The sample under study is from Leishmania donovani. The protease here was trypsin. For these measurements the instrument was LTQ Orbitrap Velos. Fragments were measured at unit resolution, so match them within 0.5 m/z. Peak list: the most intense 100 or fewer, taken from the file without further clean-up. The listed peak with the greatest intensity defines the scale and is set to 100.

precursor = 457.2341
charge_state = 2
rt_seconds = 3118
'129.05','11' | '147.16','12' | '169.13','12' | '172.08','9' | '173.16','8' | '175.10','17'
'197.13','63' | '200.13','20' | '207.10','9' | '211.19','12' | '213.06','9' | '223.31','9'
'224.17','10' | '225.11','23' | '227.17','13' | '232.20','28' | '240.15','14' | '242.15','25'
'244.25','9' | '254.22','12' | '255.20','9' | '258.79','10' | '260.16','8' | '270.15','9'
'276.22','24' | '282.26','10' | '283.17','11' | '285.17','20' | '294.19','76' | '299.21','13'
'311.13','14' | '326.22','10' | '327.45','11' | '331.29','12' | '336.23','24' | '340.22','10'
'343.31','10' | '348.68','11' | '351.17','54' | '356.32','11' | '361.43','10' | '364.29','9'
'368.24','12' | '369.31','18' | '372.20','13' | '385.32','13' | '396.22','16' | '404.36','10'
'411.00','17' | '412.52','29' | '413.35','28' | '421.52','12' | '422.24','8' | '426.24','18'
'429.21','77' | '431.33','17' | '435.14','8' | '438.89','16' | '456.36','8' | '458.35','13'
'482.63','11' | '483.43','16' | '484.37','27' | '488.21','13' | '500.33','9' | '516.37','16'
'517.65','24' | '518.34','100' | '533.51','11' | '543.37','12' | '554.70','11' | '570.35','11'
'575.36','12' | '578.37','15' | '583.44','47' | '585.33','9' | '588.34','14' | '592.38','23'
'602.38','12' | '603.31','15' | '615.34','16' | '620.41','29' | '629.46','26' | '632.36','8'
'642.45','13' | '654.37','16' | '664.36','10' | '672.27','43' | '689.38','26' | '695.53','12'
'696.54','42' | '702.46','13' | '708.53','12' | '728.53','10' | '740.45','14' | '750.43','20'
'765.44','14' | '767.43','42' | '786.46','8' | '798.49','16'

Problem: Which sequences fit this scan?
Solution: (pyro)-QIGNSHFK (firm)

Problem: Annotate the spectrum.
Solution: [(147.16, "y1"), (294.19, "y2"), (431.33, "y3"), (518.34, "y4"), (632.36, "y5"), (689.38, "y6"), (225.11, "b2"), (282.26, "b3"), (396.22, "b4"), (620.41, "b6"), (767.43, "b7"), (276.22, "y2-H2O"), (603.31, "b6-NH3"), (197.13, "a2"), (254.22, "a3")]

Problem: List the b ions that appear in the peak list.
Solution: b2, b3, b4, b6 and b7.

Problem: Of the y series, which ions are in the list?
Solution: y1, y2, y3, y4, y5 and y6.